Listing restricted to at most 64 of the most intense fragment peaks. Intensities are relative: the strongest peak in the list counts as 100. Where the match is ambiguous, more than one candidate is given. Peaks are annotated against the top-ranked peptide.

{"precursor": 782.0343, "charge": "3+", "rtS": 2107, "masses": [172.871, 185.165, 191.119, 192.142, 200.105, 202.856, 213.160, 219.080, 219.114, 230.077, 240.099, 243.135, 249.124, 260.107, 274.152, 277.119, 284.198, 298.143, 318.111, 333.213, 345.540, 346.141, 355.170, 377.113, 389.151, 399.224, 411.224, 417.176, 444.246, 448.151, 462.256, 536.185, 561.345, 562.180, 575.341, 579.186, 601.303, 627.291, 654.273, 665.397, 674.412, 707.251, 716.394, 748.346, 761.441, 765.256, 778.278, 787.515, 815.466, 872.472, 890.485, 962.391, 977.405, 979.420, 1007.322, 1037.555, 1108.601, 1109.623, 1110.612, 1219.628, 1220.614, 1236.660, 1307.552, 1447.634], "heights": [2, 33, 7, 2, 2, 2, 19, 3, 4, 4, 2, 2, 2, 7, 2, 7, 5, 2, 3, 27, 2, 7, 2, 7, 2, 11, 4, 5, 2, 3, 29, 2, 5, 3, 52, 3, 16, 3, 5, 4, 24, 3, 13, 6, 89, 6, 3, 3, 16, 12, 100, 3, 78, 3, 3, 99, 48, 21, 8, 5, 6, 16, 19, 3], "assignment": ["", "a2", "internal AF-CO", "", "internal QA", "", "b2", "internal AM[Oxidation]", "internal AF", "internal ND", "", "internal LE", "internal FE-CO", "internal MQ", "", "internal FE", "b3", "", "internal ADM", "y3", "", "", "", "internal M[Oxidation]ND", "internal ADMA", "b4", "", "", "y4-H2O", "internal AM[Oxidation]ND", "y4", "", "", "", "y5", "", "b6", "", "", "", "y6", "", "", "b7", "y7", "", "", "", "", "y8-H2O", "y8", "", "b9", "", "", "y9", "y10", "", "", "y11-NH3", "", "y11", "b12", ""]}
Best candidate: VLADMAM[Oxidation]NDMQAFESVLESVK
Assignment confidence: 95%
Competing matches: none close
Modified residues: oxidation on M7; Elemental formula: C99H162N24O35S3; Calculated mass: 2343.0797 Da; Mass error: +0.6 ppm; Explained intensity: 84%; Bonds covered: 15 of 20; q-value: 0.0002; Source protein: Large ribosomal subunit protein bL20 (rplT, A0A0L0Q7E5); Location: 93-113

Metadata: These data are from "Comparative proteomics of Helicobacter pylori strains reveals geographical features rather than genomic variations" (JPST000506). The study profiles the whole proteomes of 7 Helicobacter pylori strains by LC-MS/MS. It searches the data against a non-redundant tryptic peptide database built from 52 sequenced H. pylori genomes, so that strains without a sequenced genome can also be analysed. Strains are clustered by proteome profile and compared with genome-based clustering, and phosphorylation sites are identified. Sample conditions: organism: Helicobacter pylori. The protease used was trypsin.